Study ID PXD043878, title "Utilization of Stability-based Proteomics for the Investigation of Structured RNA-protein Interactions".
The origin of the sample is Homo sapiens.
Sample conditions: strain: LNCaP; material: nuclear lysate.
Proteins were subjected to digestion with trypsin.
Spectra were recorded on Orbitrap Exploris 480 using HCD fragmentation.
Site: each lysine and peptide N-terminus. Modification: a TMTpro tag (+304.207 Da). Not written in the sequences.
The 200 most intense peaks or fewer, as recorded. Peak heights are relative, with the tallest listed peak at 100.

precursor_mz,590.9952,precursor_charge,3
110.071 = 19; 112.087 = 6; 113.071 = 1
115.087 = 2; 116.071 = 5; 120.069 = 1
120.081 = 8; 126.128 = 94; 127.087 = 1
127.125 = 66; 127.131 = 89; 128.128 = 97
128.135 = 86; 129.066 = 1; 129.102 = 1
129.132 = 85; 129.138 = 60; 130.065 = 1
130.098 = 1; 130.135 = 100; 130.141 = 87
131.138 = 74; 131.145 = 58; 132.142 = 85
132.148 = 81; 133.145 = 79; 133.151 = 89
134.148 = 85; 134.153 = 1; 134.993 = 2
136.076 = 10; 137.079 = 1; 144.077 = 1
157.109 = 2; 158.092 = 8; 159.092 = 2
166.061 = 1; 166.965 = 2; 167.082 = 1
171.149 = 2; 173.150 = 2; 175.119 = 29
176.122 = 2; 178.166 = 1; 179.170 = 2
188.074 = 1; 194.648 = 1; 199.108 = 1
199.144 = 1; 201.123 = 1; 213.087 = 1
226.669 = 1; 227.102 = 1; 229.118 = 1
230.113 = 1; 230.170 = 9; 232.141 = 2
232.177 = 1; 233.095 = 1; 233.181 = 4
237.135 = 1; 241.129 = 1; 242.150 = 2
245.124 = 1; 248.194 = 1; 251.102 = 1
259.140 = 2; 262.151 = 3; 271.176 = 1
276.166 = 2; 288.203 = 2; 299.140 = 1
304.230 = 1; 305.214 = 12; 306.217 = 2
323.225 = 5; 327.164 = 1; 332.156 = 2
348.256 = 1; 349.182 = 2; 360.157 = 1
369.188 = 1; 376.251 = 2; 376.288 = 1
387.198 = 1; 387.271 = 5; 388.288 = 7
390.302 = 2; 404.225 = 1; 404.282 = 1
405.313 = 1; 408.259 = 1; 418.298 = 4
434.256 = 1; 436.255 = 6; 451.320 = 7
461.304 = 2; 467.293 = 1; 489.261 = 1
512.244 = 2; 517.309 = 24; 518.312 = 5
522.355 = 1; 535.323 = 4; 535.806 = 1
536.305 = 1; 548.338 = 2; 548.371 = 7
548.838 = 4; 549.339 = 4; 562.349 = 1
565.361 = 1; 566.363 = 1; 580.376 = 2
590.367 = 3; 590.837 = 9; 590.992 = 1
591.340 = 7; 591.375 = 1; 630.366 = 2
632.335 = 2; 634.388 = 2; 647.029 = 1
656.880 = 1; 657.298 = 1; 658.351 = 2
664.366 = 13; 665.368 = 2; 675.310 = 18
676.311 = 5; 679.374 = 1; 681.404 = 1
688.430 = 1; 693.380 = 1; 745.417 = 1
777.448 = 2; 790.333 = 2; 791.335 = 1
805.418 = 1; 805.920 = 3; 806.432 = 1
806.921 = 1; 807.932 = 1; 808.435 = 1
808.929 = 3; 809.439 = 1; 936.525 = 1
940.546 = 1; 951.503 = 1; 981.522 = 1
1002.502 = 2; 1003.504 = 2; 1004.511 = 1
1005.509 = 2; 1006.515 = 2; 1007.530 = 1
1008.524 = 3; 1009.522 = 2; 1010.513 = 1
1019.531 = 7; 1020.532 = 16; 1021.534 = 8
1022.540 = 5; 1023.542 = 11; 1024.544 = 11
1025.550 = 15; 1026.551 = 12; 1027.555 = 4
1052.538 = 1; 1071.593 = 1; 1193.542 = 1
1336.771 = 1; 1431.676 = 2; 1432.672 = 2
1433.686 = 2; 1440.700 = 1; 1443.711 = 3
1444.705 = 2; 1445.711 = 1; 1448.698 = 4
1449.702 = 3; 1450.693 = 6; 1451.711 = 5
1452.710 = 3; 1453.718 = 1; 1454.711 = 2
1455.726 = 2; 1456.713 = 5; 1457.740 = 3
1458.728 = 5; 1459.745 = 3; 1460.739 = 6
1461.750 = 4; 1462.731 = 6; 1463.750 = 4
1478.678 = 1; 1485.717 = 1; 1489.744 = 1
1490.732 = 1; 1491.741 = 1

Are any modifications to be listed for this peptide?
No modifications to list.

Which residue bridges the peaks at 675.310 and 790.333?
Taking the difference yields 115.023, in agreement with aspartate (D), residue mass 115.027.

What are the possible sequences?
LMKDYYSSR (very strong, 99%)

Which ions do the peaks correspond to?
112.09 imm. R-NH3, 126.13 reporter ion, 127.13 reporter ion, 127.13 reporter ion, 128.13 reporter ion, 128.14 reporter ion, 129.13 reporter ion, 129.14 reporter ion, 130.14 reporter ion, 130.14 reporter ion, 131.14 reporter ion, 131.15 reporter ion, 132.14 reporter ion, 132.15 reporter ion, 133.15 reporter ion, 133.15 reporter ion, 134.15 reporter ion, 134.15 reporter ion, 136.08 imm. Y, 137.08 imm. Y 13C, 157.11 y1-H2O+, 158.09 y1-NH3+, 175.12 y1+, 176.12 y1+ 13C, 245.12 y2-NH3+, 262.15 y2+, 305.21 whole tag, 306.22 whole tag 13C, 332.16 y3-NH3+, 349.18 y3+, 390.30 a1+, 418.30 b1+, 512.24 y4+, 548.84 b4++, 549.34 b2+, 590.99 precursor+++, 630.37 b5++, 657.30 y5-H2O+, 675.31 y5+, 676.31 y5+ 13C, 679.37 MKD internal, 790.33 y6+, 791.34 y6+ 13C

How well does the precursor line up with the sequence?
Theory gives m/z 590.9950; the error is then +0.4 ppm.

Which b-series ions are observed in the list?
b1, b2, b4 and b5.

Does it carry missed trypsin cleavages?
Total missed: 1 (after K3).

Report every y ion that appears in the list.
y1, y2, y3, y4, y5 and y6.